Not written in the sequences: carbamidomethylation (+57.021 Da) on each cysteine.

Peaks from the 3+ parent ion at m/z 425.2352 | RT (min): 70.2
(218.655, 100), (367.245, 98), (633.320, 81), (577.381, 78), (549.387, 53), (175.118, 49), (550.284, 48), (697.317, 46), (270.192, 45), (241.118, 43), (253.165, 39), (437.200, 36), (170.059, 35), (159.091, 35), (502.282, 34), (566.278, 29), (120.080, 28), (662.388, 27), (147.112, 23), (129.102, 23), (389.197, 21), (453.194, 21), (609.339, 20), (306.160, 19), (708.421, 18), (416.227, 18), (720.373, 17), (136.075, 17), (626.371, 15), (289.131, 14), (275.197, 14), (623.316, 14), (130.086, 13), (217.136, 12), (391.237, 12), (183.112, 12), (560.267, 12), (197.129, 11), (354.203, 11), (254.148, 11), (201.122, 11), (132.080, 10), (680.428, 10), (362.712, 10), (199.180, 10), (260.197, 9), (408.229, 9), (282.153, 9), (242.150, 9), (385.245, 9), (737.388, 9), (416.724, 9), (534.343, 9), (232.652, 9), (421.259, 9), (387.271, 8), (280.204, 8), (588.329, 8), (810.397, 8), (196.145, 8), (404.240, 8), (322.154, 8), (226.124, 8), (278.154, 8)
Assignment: LRPPIMIM[+15.9949]MR
ID confidence: 0.70
Next best: LRPPIM[+15.9949]IMMR - 0.20; LRPPIMIMM[+15.9949]R - 0.05
Positional isomers that this scan does not fully resolve.
From protein: Lanosterol 14-alpha demethylase (CYP51A1, Q16850)
Location: 379-388
Taxon: Homo sapiens
Precursor neutral mass: 1272.684 Da
Peaks accounted for, assuming the first: {"b3": 367.245, "y5-CH4SO": 633.320, "b5": 577.381, "a5": 549.387, "y1": 175.118, "y5": 697.317, "b2": 270.192, "b2-NH3": 253.165, "y4-CH4SO": 502.282, "y4": 566.278, "y3-CH4SO": 389.197, "y3": 453.194, "y2": 306.160, "b6": 708.421, "y2-NH3": 289.131, "a6": 680.428, "b4++": 232.652, "y6": 810.397}

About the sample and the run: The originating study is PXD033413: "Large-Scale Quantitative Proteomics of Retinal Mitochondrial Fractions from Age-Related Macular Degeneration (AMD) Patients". Taxonomy: Homo sapiens. Peptides were produced with trypsin as the protease. The experiment used Orbitrap Fusion Lumos as its mass spectrometer.